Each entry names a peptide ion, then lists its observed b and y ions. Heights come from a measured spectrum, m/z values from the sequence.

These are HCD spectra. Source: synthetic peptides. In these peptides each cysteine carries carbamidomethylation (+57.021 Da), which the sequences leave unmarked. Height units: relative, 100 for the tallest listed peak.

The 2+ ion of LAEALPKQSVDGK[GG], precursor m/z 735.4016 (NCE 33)
185.128 | 35 b(2)
261.156 | 23 y(1)
314.171 | 36 b(3)
318.177 | 23 y(2)
385.208 | 47 b(4)
433.204 | 13 y(3)
486.759 | 9 y(8)++
498.292 | 7 b(5)
532.273 | 1 y(4)
543.301 | 2 y(9)++
578.820 | 1 y(10)++
619.305 | 6 y(5)
643.341 | 3 y(11)++
747.363 | 3 y(6)
851.499 | 4 b(8)
875.458 | 7 y(7)
938.531 | 2 b(9)
972.511 | 100 y(8)
1037.599 | 3 b(10)
1085.595 | 14 y(9)
1152.626 | 7 b(11)
1156.632 | 8 y(10)
1209.647 | 3 b(12)
1285.675 | 4 y(11)

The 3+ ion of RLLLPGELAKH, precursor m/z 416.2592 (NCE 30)
156.077 | 47 y(1)
234.650 | 5 y(4)++
270.192 | 9 b(2)
284.172 | 9 y(2)
297.210 | 1 b(5)++
299.171 | 2 y(5)++
355.209 | 13 y(3)
376.208 | 48 y(7)++
383.277 | 78 b(3)
468.293 | 9 y(4)
496.361 | 100 b(4)
597.336 | 9 y(5)
650.435 | 14 b(6)
654.357 | 25 y(6)
751.410 | 17 y(7)
779.477 | 13 b(7)
963.599 | 1 b(9)

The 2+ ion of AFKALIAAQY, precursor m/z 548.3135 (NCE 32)
182.081 | 92 y(1)
219.113 | 7 b(2)
310.140 | 33 y(2)
322.710 | 3 b(6)++
347.208 | 8 b(3)
358.229 | 13 b(7)++
381.177 | 7 y(3)
393.747 | 6 b(8)++
418.245 | 45 b(4)
452.214 | 3 y(4)
531.329 | 62 b(5)
565.298 | 4 y(5)
644.413 | 74 b(6)
715.450 | 100 b(7)
786.487 | 45 b(8)
877.514 | 10 y(8)
914.546 | 14 b(9)

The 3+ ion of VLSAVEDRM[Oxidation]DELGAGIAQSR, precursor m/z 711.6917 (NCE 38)
175.119 | 25 y(1)
213.160 | 58 b(2)
262.151 | 10 y(2)
300.192 | 13 b(3)
371.229 | 6 b(4)
390.210 | 12 y(3)
461.247 | 52 y(4)
574.331 | 13 y(5)
631.352 | 67 y(6)
702.389 | 27 y(7)
710.354 | 6 y(13)++
759.411 | 100 y(8)
767.868 | 8 y(14)++
832.389 | 13 y(15)++
872.495 | 35 y(9)
881.923 | 8 y(16)++
917.442 | 6 y(17)++
960.958 | 29 y(18)++
1001.537 | 31 y(10)
1116.564 | 10 y(11)
1261.573 | 8 b(11)

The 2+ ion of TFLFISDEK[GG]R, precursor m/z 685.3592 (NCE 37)
175.119 | 13 y(1)
249.123 | 100 b(2)
362.207 | 33 b(3)
417.257 | 23 y(2)
509.276 | 3 b(4)
546.299 | 33 y(3)
661.326 | 12 y(4)
748.358 | 89 y(5)
861.442 | 72 y(6)
1008.511 | 80 y(7)
1121.595 | 38 y(8)

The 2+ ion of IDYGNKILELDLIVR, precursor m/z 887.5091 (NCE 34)
175.119 | 14 y(1)
229.118 | 8 b(2)
274.187 | 5 y(2)
387.271 | 5 y(3)
392.182 | 3 b(3)
449.203 | 2 b(4)
500.355 | 36 y(4)
563.246 | 6 b(5)
606.390 | 5 y(10)++
615.382 | 11 y(5)
663.411 | 2 y(11)++
691.341 | 9 b(6)
691.922 | 5 y(12)++
728.466 | 22 y(6)
773.454 | 27 y(13)++
804.425 | 15 b(7)
830.967 | 8 y(14)++
857.509 | 35 y(7)
917.509 | 4 b(8)
970.593 | 100 y(8)
1046.552 | 3 b(9)
1083.677 | 66 y(9)
1159.636 | 1 b(10)
1211.772 | 14 y(10)
1274.663 | 3 b(11)
1325.815 | 5 y(11)
1382.837 | 8 y(12)
1545.900 | 2 y(13)

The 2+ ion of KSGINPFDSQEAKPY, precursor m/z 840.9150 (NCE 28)
182.081 | 3 y(1)
216.134 | 3 b(2)
279.134 | 100 y(2)
386.240 | 7 b(4)
407.229 | 10 y(3)
478.266 | 5 y(4)
500.283 | 10 b(5)
602.286 | 8 b(11)++
637.804 | 5 b(12)++
701.852 | 6 b(13)++
744.404 | 4 b(7)
750.378 | 14 b(14)++
822.399 | 8 y(7)
859.431 | 14 b(8)
1074.521 | 8 b(10)
1181.547 | 11 y(10)
1203.564 | 12 b(11)
1274.601 | 27 b(12)
1402.696 | 14 b(13)

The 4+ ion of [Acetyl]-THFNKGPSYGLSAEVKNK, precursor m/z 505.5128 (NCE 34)
131.081 | 19 y(2)++
141.066 | 6 b(2)++
147.113 | 42 y(1)
244.663 | 56 y(4)++
261.156 | 100 y(2)
281.124 | 77 b(2)
344.703 | 29 y(6)++
388.219 | 26 y(7)++
389.251 | 80 y(3)
428.193 | 34 b(3)
431.566 | 11 y(12)+++
456.222 | 12 b(8)++
473.272 | 13 y(9)++
488.319 | 86 y(4)
542.236 | 22 b(4)
554.803 | 15 y(10)++
566.265 | 49 b(10)++
580.309 | 16 y(16)+++
598.320 | 20 y(11)++
617.362 | 77 y(5)
622.807 | 25 b(11)++
666.323 | 14 b(12)++
670.331 | 16 b(5)
675.357 | 22 y(13)++
688.399 | 50 y(6)
727.352 | 18 b(6)
766.362 | 11 b(14)++
775.431 | 62 y(7)
945.536 | 20 y(9)